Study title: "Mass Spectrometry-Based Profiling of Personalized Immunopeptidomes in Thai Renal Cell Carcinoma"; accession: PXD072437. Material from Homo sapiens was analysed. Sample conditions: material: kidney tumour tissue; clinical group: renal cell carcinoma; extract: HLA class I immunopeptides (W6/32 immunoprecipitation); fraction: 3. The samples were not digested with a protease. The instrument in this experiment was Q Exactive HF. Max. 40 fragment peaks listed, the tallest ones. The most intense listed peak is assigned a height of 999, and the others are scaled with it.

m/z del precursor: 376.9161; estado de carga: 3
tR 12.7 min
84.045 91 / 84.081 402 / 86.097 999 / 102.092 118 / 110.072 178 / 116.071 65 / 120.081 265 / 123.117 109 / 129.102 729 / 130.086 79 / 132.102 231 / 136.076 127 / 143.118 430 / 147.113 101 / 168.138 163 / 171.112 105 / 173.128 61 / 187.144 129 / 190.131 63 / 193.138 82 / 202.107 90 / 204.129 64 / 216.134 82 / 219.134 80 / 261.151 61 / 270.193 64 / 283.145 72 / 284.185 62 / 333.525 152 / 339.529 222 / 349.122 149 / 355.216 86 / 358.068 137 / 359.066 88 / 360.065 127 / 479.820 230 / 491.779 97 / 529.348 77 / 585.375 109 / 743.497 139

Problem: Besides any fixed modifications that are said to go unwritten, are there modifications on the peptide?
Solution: No, none to report.

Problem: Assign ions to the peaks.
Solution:
  147.11 y(1) +K
  187.14 y(3)++ +LL
  743.50 y(6) +LEK
  479.82 y(8)++ +SK
  529.35 y(9)++ +V
  171.11 b(2) +AV
  129.10 y(1)-H2O
  130.09 y(1)-NH3
  143.12 a(2)
  84.05 imm. E-H2O
  84.08 imm. K-NH3
  86.10 imm. L/I

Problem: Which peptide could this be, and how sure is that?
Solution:
1) AVSKLEKLLK: near certain, 98%

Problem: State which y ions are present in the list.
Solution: y1, y3, y6, y8 and y9.